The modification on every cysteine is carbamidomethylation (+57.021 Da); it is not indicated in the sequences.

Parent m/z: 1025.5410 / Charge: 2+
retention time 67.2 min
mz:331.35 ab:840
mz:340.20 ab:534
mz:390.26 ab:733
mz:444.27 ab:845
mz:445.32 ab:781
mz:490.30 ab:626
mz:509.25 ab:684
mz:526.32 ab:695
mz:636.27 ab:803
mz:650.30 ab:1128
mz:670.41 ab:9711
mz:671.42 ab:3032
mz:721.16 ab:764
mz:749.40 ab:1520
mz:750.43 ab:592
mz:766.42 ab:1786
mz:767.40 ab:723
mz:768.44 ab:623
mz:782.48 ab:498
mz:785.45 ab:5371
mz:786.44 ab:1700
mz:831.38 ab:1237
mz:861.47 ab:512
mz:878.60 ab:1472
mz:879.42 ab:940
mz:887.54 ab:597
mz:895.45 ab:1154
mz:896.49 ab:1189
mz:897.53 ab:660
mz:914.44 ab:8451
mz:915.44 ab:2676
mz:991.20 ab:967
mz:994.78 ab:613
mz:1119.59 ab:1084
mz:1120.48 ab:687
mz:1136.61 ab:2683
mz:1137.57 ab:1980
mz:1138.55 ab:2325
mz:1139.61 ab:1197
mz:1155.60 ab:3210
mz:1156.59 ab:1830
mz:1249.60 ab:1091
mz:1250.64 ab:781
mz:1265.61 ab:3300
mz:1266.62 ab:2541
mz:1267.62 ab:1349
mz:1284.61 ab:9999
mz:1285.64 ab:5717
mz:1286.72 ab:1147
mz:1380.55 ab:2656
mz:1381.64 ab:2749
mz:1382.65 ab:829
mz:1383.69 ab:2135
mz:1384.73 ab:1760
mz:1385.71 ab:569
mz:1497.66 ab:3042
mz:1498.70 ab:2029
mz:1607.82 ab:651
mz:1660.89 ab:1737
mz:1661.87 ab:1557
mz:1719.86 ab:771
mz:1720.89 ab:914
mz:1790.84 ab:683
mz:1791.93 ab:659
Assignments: 331.35 = y3 +ALK; 444.27 = y4 +L; 670.41 = y6 +PE; 785.45 = y7 +D; 914.44 = y8 +E; 1155.60 = y10 +QL; 1284.61 = y11 +E; 1383.69 = y12 +V; 1497.66 = y13 +N; 1660.89 = y14 +Y; 831.38 = y14(2+); 887.54 = y15(2+) +I; 390.26 = b3 +YLI; 766.42 = b6 +YNV; 895.45 = b7 +E; 1136.61 = b9 +QL; 1265.61 = b10 +E; 1380.55 = b11 +D; 1719.86 = b14 +PEL; 1790.84 = b15 +A; 896.49 = y8-H2O; 1138.55 = y10-NH3; 878.60 = y15-H2O(2+); 650.30 = b5-NH3; 749.40 = b6-NH3; 1119.59 = b9-NH3; 671.42 = y6 iso1; 750.43 = b6-NH3 iso1; 786.44 = y7 iso1; 915.44 = y8 iso1; 1120.48 = b9-NH3 iso1; 1139.61 = y10-NH3 iso1; 1156.59 = y10 iso1; 1285.64 = y11 iso1; 1381.64 = b11 iso1; 1384.73 = y12 iso1; 1498.70 = y13 iso1; 1661.87 = y14 iso1; 1720.89 = b14 iso1; 1791.93 = b15 iso1
Proposed sequence: YLIYNVEQLEDPELALK
Match confidence: 0.99
PTMs: none | Formula: C95H148N20O30 | Precursor error: +0.2 ppm | Protein: Mitochondrial RNA binding protein (TCDM_08720, V5BBM3) | Taxon: Trypanosoma cruzi | Observed mass: 2049.067 Da

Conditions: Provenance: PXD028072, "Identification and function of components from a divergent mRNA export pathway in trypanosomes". Taxonomy: Trypanosoma cruzi Dm28c. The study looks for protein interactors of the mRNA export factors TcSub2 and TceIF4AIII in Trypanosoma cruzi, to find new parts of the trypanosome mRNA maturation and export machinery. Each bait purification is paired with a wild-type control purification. Sample conditions: strain: Dm28c; genotype: wild type. enzyme=trypsin. Spectrometer: LTQ Orbitrap XL ETD. Low-resolution MS/MS; allow 0.5 m/z on fragment masses.